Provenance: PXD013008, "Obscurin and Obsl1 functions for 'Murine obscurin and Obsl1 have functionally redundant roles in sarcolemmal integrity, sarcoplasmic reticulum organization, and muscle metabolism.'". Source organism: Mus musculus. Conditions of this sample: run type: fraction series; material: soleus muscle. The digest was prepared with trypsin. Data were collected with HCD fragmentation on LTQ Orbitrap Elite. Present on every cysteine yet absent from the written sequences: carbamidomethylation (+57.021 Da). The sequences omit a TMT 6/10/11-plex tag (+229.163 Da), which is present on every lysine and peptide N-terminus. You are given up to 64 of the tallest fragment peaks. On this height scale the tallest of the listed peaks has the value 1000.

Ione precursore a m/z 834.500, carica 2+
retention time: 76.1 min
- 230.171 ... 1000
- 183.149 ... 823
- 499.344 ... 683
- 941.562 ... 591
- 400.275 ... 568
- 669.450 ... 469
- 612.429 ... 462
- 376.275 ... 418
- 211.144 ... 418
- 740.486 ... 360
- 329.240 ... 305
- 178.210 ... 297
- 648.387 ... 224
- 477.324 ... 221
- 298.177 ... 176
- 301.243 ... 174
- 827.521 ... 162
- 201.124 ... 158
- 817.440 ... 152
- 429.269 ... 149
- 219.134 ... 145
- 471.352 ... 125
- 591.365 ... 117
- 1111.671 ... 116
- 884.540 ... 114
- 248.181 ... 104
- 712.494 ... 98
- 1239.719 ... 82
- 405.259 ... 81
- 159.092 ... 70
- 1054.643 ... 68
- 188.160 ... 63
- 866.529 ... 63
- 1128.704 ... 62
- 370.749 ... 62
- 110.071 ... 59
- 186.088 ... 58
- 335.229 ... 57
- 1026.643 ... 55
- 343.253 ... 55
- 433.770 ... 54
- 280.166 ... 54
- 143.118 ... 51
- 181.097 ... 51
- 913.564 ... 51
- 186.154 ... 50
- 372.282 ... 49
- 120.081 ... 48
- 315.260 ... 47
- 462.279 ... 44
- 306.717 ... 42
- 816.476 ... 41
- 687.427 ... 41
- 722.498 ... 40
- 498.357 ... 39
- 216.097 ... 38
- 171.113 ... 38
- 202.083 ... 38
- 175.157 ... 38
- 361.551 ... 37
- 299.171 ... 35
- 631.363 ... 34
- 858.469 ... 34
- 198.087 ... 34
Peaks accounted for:
y2 +SL	219.134
y4 +PL	429.269
b1 +V	329.240
b2 +A	400.275
b3 +V	499.344
b4 +L	612.429
b5 +G	669.450
b6 +A	740.486
b7 +S	827.521
b8 +G	884.540
b9 +G	941.562
b10 +I	1054.643
b11 +G	1111.671
b12 +Q	1239.719
y2-H2O	201.124
b8-H2O	866.529
a1	301.243
a2	372.282
a3	471.352
a6	712.494
a9	913.564
int(AV-CO)	143.118
int(AV)	171.113
int(PL-CO)	183.149
int(GQ)	186.088
int(GAS-H2O)	198.087
int(SGG)	202.083
int(PL)	211.144
int(GAS)	216.097
int(PLS-H2O)	280.166
int(PLS)	298.177
int(IGQ)	299.171
intact tag	230.171
Peptide matches:
1. VAVLGASGGIGQPLSL (prob. 99%)
Calculated monoisotopic mass: 1666.9821 Da | Matched intensity: 74% | Organism: Mus musculus | Cleavage: one end was not made by the enzyme | Order taken from the database: P13-L14, S15-L16